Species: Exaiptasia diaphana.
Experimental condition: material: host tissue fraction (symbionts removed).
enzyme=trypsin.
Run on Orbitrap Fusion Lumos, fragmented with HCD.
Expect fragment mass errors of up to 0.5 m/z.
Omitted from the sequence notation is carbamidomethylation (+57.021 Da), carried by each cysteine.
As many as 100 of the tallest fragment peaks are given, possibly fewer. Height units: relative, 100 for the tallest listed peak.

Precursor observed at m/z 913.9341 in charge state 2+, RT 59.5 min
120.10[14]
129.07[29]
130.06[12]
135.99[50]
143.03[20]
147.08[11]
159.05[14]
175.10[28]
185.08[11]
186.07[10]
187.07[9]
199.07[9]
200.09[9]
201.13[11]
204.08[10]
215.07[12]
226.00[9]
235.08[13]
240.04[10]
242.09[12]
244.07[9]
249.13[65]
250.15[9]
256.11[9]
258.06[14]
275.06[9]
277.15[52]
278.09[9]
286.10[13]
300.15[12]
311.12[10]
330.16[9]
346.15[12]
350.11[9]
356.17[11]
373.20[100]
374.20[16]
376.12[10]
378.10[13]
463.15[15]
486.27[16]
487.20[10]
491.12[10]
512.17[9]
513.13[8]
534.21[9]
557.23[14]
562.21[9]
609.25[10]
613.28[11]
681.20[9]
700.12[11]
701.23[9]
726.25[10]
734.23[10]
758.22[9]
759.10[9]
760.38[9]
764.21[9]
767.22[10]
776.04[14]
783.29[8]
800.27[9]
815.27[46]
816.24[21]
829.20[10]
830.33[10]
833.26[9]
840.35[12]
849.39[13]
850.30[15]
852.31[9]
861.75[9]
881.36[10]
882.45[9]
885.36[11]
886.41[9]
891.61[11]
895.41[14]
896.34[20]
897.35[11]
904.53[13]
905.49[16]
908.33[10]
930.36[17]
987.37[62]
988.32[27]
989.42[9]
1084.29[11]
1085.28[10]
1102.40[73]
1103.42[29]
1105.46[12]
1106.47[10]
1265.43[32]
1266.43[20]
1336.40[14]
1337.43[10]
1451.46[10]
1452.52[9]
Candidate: LYVDAYDGDGSNAIPTR
How sure: almost certain
PTMs: none | Calculated monoisotopic mass: 1825.8483 Da | Share of listed intensity explained: 51% | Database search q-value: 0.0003 | Order not fixed by the main ion series: L1-Y2, S11-N12, P15-T16
Annotated peaks:
| m/z | ion |
|---|---|
| 175.10 | y1 |
| 373.20 | y3 |
| 486.27 | y4 |
| 557.23 | y5 |
| 758.22 | y7 |
| 815.27 | y8 |
| 930.36 | y9 |
| 987.37 | y10 |
| 1102.40 | y11 |
| 1265.43 | y12 |
| 1336.40 | y13 |
| 1451.46 | y14 |
| 726.25 | y14^2+ |
| 277.15 | b2 |
| 376.12 | b3 |
| 491.12 | b4 |
| 562.21 | b5 |
| 840.35 | b7 |
| 258.06 | y2-H2O |
| 249.13 | a2 |
| 463.15 | a4 |
| 534.21 | a5 |
| 135.99 | immonium Y |
| 374.20 | y3 13C |
| 816.24 | y8 13C |
| 988.32 | y10 13C |
| 1103.42 | y11 13C |
| 1266.43 | y12 13C |
| 1337.43 | y13 13C |
| 1452.52 | y14 13C |